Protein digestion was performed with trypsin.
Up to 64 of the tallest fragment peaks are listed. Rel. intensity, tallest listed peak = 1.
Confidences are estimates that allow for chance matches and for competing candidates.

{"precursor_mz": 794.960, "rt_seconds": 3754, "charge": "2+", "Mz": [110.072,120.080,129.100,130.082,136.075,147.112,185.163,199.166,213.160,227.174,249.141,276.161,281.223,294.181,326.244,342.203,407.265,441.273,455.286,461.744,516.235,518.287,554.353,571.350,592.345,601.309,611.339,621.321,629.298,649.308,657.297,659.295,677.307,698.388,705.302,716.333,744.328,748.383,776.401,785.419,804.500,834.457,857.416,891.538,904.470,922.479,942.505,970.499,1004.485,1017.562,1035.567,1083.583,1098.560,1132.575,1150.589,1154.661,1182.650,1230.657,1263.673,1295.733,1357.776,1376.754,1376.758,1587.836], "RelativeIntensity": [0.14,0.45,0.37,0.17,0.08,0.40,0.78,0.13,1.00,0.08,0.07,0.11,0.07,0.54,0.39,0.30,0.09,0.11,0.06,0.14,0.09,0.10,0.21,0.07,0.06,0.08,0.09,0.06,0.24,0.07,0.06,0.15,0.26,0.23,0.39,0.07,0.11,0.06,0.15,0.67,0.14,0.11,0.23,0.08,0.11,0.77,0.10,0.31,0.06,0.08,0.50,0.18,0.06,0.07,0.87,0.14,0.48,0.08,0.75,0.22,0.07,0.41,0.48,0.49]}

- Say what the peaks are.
  imm H at 110.072, imm F at 120.080, y1 at 147.112, a2 at 185.163, b2 at 213.160, internal LL at 227.174, y2 at 294.181, b3 at 326.244, internal LLD at 342.203, y3 at 407.265, internal VLLD at 441.273, internal LLDL at 455.286, y8^2 at 461.744, b5 at 554.353, y6 at 698.388, y7 at 785.419, b7 at 804.500, b8 at 891.538, y8-H2O at 904.470, y8 at 922.479, y10-H2O at 1132.575, y10 at 1150.589, a11 at 1154.661, b11 at 1182.650, y11 at 1263.673, b12 at 1295.733, y12 at 1376.758

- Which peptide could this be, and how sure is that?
  1. LVLLDLHSSGFIFK (prob. 99%)

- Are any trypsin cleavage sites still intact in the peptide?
  It has none.